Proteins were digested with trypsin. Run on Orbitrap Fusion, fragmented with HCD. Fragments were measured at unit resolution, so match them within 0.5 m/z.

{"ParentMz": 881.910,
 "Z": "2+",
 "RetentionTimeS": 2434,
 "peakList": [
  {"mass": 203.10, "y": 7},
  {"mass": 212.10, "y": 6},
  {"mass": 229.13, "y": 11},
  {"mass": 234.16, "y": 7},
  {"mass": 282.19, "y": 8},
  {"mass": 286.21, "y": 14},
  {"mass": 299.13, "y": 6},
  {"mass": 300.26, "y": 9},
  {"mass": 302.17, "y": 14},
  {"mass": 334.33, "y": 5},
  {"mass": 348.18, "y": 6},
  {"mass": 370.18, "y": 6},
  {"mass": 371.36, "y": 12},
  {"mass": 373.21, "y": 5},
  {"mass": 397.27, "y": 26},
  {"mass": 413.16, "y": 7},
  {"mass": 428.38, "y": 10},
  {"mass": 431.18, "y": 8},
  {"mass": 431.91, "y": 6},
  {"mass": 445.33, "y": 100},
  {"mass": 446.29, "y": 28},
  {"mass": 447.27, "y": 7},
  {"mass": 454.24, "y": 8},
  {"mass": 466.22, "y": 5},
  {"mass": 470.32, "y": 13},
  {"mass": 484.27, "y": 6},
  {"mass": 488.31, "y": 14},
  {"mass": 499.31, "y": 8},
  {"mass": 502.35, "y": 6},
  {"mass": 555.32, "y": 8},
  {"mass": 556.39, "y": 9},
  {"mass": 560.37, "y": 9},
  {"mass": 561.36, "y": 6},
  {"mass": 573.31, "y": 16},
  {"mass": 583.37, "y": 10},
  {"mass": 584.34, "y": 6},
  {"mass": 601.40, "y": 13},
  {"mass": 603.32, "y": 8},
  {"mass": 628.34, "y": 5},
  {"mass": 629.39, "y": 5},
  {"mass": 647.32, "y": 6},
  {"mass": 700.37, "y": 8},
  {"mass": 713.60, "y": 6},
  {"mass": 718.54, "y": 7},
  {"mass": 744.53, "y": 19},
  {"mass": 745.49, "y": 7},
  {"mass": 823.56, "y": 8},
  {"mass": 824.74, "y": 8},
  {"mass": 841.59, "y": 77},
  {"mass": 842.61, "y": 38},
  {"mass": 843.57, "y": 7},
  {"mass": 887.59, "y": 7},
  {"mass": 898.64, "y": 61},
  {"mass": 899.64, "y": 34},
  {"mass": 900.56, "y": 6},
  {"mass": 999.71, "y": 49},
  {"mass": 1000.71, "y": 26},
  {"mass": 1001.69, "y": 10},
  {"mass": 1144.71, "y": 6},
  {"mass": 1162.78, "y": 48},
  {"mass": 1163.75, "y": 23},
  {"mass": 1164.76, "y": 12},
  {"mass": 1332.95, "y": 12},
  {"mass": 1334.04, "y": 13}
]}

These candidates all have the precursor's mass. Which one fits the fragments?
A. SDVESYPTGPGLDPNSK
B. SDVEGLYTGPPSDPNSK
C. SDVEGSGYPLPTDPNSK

The peptide is SDVEGLYTGPPSDPNSK (B). The b and y ions that match come to 8 for A, 16 for B and 10 for C.

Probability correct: 99%
Explained peaks: 203.10 -> b2, 234.16 -> y2, 302.17 -> b3, 348.18 -> y3, 428.38 -> y4-NH3, 431.18 -> b4, 445.33 -> y4, 446.29 -> y4 isotope, 470.32 -> b5-H2O, 488.31 -> b5, 560.37 -> y5, 583.37 -> b6-H2O, 601.40 -> b6, 647.32 -> y6, 744.53 -> y7, 745.49 -> y7 isotope, 823.56 -> y8-H2O, 841.59 -> y8, 842.61 -> y8 isotope, 898.64 -> y9, 899.64 -> y9 isotope, 999.71 -> y10, 1000.71 -> y10 isotope, 1144.71 -> y11-H2O, 1162.78 -> y11, 1163.75 -> y11 isotope, 1332.95 -> y13